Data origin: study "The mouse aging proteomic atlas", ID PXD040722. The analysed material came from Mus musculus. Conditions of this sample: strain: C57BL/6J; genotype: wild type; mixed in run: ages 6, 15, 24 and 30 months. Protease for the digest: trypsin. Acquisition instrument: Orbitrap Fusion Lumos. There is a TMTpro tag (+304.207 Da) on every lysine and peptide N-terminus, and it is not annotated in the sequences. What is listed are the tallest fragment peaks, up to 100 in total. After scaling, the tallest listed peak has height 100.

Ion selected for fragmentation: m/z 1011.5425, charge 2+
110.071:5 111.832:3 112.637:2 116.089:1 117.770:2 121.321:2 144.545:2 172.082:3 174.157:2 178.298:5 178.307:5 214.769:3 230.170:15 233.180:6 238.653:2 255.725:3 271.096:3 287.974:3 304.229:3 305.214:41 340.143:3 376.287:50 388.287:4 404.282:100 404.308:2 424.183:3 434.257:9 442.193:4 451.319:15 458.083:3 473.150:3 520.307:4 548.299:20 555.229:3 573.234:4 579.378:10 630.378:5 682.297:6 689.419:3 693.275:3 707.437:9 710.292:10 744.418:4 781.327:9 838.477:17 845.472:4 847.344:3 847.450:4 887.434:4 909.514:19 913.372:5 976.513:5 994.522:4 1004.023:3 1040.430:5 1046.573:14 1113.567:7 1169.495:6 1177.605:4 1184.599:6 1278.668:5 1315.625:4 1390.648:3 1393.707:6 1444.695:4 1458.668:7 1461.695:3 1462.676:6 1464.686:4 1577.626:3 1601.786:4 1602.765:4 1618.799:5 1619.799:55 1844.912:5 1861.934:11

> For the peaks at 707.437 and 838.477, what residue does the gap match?
The interval measures 131.040 and matches methionine (M), residue mass 131.040.

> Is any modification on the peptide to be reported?
None.

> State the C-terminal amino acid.
K, that is, lysine.

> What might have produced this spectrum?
{"VPENTMHAMQQK": "high, 99%"}

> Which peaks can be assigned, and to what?
404.282 = b(1), 376.287 = a(1), 305.214 = intact tag, 909.514 = y(5), 838.477 = y(4), 451.319 = y(1), 1046.573 = y(6), 579.378 = y(2), 710.292 = internal PENTMH, 707.437 = y(3), 1113.567 = b(7), 1184.599 = b(8), 110.071 = immonium H, 1278.668 = y(8), 976.513 = b(6), 630.378 = b(3), 1618.799 = y(11), 744.418 = b(4), 442.193 = internal PENT, 845.472 = b(5), 573.234 = internal PENTM, 1177.605 = y(7), 1601.786 = y(11)-NH3, 340.143 = internal MHA

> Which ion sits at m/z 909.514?
m/z: 909.514 | Ion: y(5) | Description: the last 5 residues (AMQQK), charge 1+

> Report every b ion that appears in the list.
b1, b3, b4, b5, b6, b7 and b8.